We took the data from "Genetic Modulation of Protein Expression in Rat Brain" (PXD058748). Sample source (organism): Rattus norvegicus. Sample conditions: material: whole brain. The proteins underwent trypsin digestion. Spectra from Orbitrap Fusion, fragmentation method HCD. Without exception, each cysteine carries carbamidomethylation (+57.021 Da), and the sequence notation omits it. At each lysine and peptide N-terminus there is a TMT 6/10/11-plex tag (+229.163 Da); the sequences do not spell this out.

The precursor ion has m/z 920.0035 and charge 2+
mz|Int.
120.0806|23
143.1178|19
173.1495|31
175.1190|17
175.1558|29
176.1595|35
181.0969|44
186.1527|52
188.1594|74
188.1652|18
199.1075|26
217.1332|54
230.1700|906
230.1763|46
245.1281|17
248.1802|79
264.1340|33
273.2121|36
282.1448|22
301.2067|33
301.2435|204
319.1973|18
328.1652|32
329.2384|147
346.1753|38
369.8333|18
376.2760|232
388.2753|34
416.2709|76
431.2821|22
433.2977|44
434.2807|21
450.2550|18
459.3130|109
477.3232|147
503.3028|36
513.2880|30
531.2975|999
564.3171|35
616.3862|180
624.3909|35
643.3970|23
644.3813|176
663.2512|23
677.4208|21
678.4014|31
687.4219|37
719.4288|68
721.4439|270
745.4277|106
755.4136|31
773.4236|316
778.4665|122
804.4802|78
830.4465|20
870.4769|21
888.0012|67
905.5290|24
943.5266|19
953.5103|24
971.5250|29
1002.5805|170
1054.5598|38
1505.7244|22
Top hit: VSDIEPTM[Oxidation]PFTK, probability 99%
Elemental formula: C77[13C]8H137N15[15N]2O25S
Precursor mass error: +1.3 ppm
Share of listed intensity explained: 82%
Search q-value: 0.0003
Taxon: Rattus norvegicus
Observed mass: 1837.992 Da
Order taken from the database: none
Identified fragments: 120.0806: imm(F), 181.0969: internal PT-H2O, 199.1075: internal PT, 217.1332: internal PF-CO, 230.1700: cleaved tag, 245.1281: internal PF, 301.2435: a(1)+, 328.1652: internal PFT-H2O, 329.2384: b(1)+, 346.1753: internal PFT, 376.2760: y(1)+, 388.2753: a(2)+, 416.2709: b(2)+, 459.3130: y(2)-H2O+, 477.3232: y(2)+, 503.3028: a(3)+, 513.2880: b(3)-H2O+, 531.2975: b(3)+, 616.3862: a(4)+, 624.3909: y(3)+, 644.3813: b(4)+, 721.4439: y(4)+, 745.4277: a(5)+, 755.4136: b(5)-H2O+, 773.4236: b(5)+, 804.4802: y(5)-CH4SO+, 870.4769: b(6)+, 888.0012: p-CH4SO++, 905.5290: y(6)-CH4SO+, 943.5266: a(7)+, 953.5103: b(7)-H2O+, 971.5250: b(7)+, 1002.5805: y(7)-CH4SO+, 1054.5598: b(8)-CH4SO+